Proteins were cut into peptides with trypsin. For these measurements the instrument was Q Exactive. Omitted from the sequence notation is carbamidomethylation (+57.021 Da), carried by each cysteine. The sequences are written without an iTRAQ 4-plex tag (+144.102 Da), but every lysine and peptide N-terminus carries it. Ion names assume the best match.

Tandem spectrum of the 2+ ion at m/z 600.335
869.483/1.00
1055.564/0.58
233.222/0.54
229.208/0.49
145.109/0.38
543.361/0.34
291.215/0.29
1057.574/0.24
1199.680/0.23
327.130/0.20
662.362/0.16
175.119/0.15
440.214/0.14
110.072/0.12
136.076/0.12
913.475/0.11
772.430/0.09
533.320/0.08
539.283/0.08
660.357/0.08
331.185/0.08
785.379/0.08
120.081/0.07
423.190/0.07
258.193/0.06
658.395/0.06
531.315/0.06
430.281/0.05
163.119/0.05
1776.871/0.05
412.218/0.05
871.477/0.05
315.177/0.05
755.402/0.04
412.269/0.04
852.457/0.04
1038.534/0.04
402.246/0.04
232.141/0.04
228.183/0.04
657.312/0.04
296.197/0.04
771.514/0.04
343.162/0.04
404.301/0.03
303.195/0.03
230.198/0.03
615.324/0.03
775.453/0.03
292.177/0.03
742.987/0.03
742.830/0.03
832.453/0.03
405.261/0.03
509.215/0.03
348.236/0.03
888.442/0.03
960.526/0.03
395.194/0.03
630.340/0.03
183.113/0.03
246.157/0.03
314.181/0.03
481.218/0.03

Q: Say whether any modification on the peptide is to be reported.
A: No modifications to list.

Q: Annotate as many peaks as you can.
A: 869.483 -> y8 | 145.109 -> cleaved tag | 543.361 -> y5 | 327.130 -> internal PND | 175.119 -> y1 | 440.214 -> internal PNDL | 772.430 -> y7 | 539.283 -> internal PNDLV | 331.185 -> b1 | 658.395 -> y6 | 430.281 -> y4 | 755.402 -> y7-NH3 | 412.269 -> y4-H2O | 852.457 -> y8-NH3 | 232.141 -> y2 | 657.312 -> b4 | 343.162 -> internal NDL | 303.195 -> a1 | 314.181 -> y3-NH3

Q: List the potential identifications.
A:
1) WPNDLVVGR	99%

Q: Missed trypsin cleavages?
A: None present.

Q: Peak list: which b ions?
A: b1 and b4.

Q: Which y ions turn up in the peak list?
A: y1, y2, y4, y5, y6, y7 and y8.